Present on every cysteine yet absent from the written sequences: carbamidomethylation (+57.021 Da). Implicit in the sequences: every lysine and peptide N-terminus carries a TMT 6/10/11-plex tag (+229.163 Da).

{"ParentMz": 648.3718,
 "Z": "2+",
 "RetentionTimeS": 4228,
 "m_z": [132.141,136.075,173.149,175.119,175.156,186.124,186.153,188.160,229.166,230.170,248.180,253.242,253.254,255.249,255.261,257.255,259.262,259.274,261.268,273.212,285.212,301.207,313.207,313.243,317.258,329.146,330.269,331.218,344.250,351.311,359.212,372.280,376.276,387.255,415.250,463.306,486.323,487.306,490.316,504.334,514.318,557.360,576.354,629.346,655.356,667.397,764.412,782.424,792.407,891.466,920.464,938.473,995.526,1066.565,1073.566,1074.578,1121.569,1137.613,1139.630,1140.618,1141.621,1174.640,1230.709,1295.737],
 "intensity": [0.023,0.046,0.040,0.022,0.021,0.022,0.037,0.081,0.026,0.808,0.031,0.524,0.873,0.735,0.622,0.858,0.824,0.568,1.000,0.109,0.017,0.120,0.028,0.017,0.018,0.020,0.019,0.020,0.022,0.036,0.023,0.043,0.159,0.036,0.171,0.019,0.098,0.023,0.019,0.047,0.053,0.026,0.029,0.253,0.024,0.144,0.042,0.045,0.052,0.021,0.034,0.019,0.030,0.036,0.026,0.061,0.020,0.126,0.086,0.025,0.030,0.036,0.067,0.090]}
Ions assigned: {"376.276": "y1", "504.334": "y2", "667.397": "y3", "782.424": "y4", "995.526": "y6", "301.207": "b1", "415.250": "b2", "514.318": "b3", "629.346": "b4", "792.407": "b5", "920.464": "b6", "487.306": "y2-NH3", "764.412": "y4-H2O", "273.212": "a1", "387.255": "a2", "486.323": "a3", "1295.737": "precursor", "136.075": "Imm-Y", "230.170": "intact tag"}
Candidate: ANVDYQK (prob. 99%)
Chemical formula: C52[13C]8H96N12[15N]2O17 | Precursor mass error: +0.3 ppm | Explained intensity: 25% | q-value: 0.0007 | Source protein: S-adenosylmethionine synthase (MGAL_10B001377, A0A8B6BFG4) | Position in protein: 91-97 | Precursor neutral mass: 1294.729 Da

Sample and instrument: The sample was taken from Mytilus galloprovincialis. Sample conditions: material: oocytes; multiplexed conditions: seawater control, DMSO 1.5 M, ethylene glycol 1.5 M, each cryoprotectant with flash freezing or monitored slow freezing; fraction: 3. Protease used: trypsin. These spectra were measured on LTQ Orbitrap Elite.